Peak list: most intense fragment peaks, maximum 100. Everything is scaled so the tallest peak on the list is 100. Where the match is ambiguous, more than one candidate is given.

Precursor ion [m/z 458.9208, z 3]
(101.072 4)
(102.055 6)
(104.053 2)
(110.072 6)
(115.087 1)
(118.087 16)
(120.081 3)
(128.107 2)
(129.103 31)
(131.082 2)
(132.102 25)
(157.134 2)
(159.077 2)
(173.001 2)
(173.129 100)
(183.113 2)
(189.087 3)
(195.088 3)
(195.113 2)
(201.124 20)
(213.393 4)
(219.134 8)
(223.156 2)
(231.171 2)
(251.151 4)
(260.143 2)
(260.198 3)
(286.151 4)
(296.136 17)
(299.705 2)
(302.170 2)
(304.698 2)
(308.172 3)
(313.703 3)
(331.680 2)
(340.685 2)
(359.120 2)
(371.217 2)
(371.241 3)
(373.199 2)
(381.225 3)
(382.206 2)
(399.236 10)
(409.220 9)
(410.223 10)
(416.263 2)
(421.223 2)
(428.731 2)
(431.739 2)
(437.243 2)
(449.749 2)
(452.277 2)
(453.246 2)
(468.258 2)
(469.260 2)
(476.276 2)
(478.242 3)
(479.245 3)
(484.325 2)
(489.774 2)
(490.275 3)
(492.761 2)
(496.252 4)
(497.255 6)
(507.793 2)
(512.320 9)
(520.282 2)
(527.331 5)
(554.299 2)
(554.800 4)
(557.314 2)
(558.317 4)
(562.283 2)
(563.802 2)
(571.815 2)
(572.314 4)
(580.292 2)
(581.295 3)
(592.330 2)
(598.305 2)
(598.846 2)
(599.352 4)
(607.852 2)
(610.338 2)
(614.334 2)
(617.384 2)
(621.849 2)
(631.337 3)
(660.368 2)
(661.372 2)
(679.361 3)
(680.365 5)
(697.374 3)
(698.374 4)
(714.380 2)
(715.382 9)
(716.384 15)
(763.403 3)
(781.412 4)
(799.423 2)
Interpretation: RELKVDDQMKL
Certainty: 0.90
Alternative assignments: none
Modified residues: none; Precursor mass error: +5.0 ppm; Share of listed intensity explained: 16%; Backbone bonds with an ion: 9 of 10; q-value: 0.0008; Protein match: Nuclear receptor subfamily 5 group A member 2 (NR5A2, O00482); Residues: 367-377; Protein's organism: Homo sapiens; Measured neutral mass: 1373.741 Da; Order taken from the database: R1-E2
Peak assignments:
* 132.102 = y1+
* 399.236 = b3+
* 102.055 = E immonium
* 527.331 = b4+
* 101.072 = Q immonium
* 286.151 = b2+
* 371.241 = a3+
* 381.225 = b3-H2O+
* 260.198 = y2+
* 313.703 = b5++
* 304.698 = b5-H2O++
* 382.206 = b3-NH3+
* 104.053 = M immonium
* 371.217 = b6++
* 428.731 = b7++
* 453.246 = precursor-NH3+++
* 492.761 = b8++

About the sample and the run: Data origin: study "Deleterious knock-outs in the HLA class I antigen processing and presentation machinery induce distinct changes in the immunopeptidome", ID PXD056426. The sample is from Homo sapiens. Sample details: strain: HAP1; material: cultured cells; extract: HLA class I immunopeptides (W6/32 immunoprecipitation). The peptides went into the measurement without being digested by a protease. Tandem mass spectra were obtained on Q Exactive HF by means of HCD fragmentation.